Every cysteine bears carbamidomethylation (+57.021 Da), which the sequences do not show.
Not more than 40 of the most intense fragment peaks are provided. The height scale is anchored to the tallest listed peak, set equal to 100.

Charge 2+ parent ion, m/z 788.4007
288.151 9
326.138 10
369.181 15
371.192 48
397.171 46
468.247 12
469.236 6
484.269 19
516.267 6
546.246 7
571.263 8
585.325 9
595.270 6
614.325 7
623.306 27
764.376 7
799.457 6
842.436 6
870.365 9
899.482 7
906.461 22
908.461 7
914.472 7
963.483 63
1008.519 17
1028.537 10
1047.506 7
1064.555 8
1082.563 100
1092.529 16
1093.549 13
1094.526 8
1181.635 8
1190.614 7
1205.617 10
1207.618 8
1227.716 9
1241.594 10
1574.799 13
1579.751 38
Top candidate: LQEIEGPSVSIM[Oxidation]EK (0.90)
Mods: oxidation on M12
Chemical formula: C67H114N16O25S
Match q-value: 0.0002
Taxon: Homo sapiens
Measured neutral mass: 1574.787 Da
Ion assignments: 963.48 is y_9; 371.19 is b_3; 623.31 is y_5; 906.46 is y_8; 484.27 is b_4; 1092.53 is y_10; 1205.62 is y_11; 899.48 is y_9-CH4SO

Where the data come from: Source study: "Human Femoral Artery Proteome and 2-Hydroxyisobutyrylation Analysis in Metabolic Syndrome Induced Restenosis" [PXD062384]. The sample material stems from Homo sapiens. Enzyme used for proteolysis: trypsin. Instrument of acquisition: timsTOF Pro. Peaks come from MaxQuant's processed lists, in which most multiply charged fragments are given as 1+.